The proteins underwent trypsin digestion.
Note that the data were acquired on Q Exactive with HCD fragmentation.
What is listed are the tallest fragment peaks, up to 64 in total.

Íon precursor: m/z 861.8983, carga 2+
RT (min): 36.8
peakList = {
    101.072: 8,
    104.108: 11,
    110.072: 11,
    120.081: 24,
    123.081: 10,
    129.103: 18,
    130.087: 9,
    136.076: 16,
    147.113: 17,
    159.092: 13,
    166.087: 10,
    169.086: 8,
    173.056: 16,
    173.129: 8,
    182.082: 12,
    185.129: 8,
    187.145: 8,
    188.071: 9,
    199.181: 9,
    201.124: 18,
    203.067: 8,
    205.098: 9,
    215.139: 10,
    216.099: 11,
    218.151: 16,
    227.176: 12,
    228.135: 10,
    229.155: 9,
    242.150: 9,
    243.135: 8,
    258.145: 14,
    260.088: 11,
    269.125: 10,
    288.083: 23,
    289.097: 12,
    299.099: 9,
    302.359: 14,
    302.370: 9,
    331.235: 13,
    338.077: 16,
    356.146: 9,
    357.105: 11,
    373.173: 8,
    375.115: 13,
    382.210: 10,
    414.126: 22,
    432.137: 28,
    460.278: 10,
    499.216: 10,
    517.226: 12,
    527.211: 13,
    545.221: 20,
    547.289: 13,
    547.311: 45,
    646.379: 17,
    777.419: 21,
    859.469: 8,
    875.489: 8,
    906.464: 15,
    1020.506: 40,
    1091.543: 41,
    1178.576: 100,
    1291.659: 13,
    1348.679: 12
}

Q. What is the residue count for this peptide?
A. Number of residues: 17.

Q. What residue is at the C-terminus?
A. Lysine (K).

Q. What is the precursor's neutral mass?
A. The value is 1721.782 Da, the product of (m/z − 1.00728) and 2.

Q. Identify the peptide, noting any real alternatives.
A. DGDSGLSANEMVSELAK, 99%

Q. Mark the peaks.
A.
m/z 129.10: y1-H2O
m/z 130.09: y1-NH3
m/z 147.11: y1
m/z 173.06: b2
m/z 185.13: int(LA)
m/z 201.12: y2-NH3
m/z 203.07: int(DS)
m/z 215.14: int(EL-CO)
m/z 218.15: y2
m/z 243.14: int(EL)
m/z 258.15: int(SGL)
m/z 260.09: a3
m/z 288.08: b3
m/z 331.24: y3
m/z 357.11: b4-H2O
m/z 373.17: int(DSGL)
m/z 375.12: b4
m/z 414.13: b5-H2O
m/z 432.14: b5
m/z 460.28: y4
m/z 517.23: a6
m/z 527.21: b6-H2O
m/z 545.22: b6
m/z 547.31: y5
m/z 646.38: y6
m/z 777.42: y7
m/z 906.46: y8
m/z 1020.51: y9
m/z 1091.54: y10
m/z 1178.58: y11
m/z 1291.66: y12
m/z 1348.68: y13

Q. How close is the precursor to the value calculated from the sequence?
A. Theory gives m/z 861.8962; the error is then +2.5 ppm.

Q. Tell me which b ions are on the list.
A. b2, b3, b4, b5 and b6.

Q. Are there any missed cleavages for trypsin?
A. Count: 0.

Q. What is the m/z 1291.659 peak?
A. Ion: y12. m/z: 1291.659. Corresponds to the last 12 residues (LSANEMVSELAK), charge 1+.